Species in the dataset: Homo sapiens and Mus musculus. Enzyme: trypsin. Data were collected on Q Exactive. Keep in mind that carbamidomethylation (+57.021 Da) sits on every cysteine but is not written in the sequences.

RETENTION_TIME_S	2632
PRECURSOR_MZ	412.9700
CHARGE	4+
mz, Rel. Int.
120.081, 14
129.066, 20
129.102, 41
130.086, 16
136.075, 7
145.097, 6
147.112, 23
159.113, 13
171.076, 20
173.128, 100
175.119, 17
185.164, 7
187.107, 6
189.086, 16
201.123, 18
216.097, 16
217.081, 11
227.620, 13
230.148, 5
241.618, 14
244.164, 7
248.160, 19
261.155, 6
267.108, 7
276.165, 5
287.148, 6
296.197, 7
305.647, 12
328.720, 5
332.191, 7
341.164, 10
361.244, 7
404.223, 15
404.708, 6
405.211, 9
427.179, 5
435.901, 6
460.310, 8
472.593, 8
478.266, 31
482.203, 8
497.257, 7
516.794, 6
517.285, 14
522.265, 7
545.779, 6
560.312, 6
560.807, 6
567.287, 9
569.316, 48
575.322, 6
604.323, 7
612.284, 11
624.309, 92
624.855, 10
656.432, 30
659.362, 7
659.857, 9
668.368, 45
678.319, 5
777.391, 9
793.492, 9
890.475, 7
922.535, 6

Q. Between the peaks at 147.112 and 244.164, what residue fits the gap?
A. They sit 97.052 apart, and that matches proline (P) (residue mass 97.053).

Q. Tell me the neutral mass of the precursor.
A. The m/z less the proton mass (1.00728), all multiplied by 4, is 1647.851 Da.

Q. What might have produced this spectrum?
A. TDPSVRPMHERVPK (99%)

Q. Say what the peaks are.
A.
* 668.368 = y11^2+
* 129.102 = y1-H2O
* 478.266 = y12^3+
* 147.112 = y1
* 189.086 = a2
* 130.086 = y1-NH3
* 217.081 = b2
* 341.164 = b9^3+
* 624.855 = y10^2+
* 659.857 = y11-NH3^2+
* 659.362 = y11-H2O^2+
* 244.164 = y2
* 575.322 = y9^2+
Likely also present: VSQEHPVVLTK (3+, m/z 412.90): b2 187.107, y2 248.160, y3 361.244, y4 460.310, y6 656.432, b6 678.319, b7 777.391, y7 793.492, y8 922.535